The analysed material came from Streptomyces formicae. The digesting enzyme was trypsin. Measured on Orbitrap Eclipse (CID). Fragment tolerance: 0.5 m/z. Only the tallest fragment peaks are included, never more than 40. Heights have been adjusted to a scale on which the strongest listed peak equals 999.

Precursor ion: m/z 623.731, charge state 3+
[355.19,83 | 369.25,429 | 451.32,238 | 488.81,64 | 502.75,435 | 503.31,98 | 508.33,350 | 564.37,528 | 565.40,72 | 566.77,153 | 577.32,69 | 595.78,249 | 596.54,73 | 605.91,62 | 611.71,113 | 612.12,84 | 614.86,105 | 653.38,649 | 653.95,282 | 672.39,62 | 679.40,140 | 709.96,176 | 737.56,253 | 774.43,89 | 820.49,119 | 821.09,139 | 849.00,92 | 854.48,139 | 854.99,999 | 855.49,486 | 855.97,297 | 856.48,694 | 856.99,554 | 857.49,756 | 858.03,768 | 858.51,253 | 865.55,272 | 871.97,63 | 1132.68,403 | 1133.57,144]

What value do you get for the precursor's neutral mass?
First m/z − 1.00728, then × 3: 1868.171 Da.

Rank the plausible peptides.
1) [+304.2071]-K[+304.2071]PGIWDLK[+304.2071] - 99%

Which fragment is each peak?
369.25 b1^2, 451.32 y1, 502.75 b4^2, 564.37 y2, 565.40 y2 M+1, 566.77 y7^2, 595.78 b5^2, 653.38 b6^2, 679.40 y3, 709.96 b7^2, 737.56 b1, 865.55 y4, 1132.68 y7, 1133.57 y7 M+1

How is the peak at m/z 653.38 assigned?
m/z 653.38 is identified as b6^2, representing the first 6 residues (KPGIWD), charge 2+.

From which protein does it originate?
Putative secreted protein (KY5_2989, A0A291Q938), residues 367 to 374.

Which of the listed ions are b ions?
b1, b4, b5, b6 and b7.